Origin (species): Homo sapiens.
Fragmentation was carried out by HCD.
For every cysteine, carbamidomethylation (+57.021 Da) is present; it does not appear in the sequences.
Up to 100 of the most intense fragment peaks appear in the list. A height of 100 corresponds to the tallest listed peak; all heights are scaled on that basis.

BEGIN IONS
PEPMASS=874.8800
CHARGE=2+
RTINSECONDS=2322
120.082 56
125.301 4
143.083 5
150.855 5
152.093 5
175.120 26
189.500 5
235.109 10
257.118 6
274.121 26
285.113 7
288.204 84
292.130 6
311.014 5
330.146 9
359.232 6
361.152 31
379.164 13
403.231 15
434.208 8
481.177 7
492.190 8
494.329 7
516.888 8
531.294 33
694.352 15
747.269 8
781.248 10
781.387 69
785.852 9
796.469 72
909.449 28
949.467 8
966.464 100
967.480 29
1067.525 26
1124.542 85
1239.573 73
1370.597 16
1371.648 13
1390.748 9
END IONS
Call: GSFSMDGTGQSYQDLR
Certainty: 0.90
Other contenders: none in contention
Modifications: none | Formula: C72H109N21O28S | Calculated mass: 1747.7472 Da | Bonds covered: 13 of 15 | Protein match: LIM/homeobox protein Lhx4 (LHX4, Q969G2) | Position in protein: 288-303 | Species: Homo sapiens
Marked peaks: immonium F (120.082) | y(1) (175.120) | int(SF) (235.109) | b(3)-H2O (274.121) | y(2) (288.204) | b(3) (292.130) | b(4)-H2O (361.152) | b(4) (379.164) | y(3) (403.231) | int(FSMD) (481.177) | b(5)-H2O (492.190) | y(4) (531.294) | y(5) (694.352) | y(6) (781.387) | y(7) (909.449) | y(8) (966.464) | y(9) (1067.525) | y(10) (1124.542) | y(11) (1239.573) | y(12) (1370.597)